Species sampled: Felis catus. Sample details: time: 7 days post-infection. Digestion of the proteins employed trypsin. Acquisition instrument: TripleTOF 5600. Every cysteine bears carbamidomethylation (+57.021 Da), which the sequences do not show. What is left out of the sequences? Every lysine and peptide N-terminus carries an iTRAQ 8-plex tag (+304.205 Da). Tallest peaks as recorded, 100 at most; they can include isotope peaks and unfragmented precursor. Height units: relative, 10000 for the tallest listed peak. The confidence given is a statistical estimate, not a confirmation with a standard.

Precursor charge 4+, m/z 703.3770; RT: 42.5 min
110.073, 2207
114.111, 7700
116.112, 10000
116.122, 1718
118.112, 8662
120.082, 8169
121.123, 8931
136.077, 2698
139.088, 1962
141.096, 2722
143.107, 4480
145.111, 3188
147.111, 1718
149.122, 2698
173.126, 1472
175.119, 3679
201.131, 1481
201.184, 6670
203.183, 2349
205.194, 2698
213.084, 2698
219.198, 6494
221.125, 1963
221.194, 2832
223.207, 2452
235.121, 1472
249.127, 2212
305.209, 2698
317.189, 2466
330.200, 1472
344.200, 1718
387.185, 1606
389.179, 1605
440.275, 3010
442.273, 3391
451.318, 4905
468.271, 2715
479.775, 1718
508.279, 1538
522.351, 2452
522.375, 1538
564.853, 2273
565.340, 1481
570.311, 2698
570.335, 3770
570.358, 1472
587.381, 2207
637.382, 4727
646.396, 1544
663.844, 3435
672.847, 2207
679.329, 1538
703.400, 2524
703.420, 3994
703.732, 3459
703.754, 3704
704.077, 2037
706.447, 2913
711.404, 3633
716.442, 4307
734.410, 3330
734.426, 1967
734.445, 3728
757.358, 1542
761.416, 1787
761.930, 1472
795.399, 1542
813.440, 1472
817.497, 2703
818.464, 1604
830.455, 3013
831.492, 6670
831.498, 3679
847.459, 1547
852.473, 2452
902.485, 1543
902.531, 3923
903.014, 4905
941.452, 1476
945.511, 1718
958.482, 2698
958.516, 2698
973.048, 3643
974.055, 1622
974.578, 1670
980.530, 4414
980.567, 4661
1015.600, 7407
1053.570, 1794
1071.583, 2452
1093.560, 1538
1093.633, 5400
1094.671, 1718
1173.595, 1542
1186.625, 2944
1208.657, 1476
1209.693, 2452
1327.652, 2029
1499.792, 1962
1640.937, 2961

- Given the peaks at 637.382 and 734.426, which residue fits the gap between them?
  Subtraction gives 97.044, which matches the residue mass of proline (P) (97.053).

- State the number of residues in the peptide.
  A total of 19 residues.

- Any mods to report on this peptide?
  No modification to report.

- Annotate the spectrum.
  y1 451.318, y2 522.351, y3 637.382, y4 734.426, y5 831.492, y10^2+ 734.410, y12^2+ 813.440, b1 442.273, b2 570.335, b4 830.455, b5 958.516, b6 1071.583, b6-18 1053.570, b9-17^2+ 663.844, internal QPY 389.179, imm(H) 110.073, imm(Y) 136.077, reporter ion 114.111, reporter ion 116.112, reporter ion 116.122, reporter ion 118.112

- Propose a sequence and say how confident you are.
  HQPYQLNASLFTFQPPDAK
Match confidence: 99%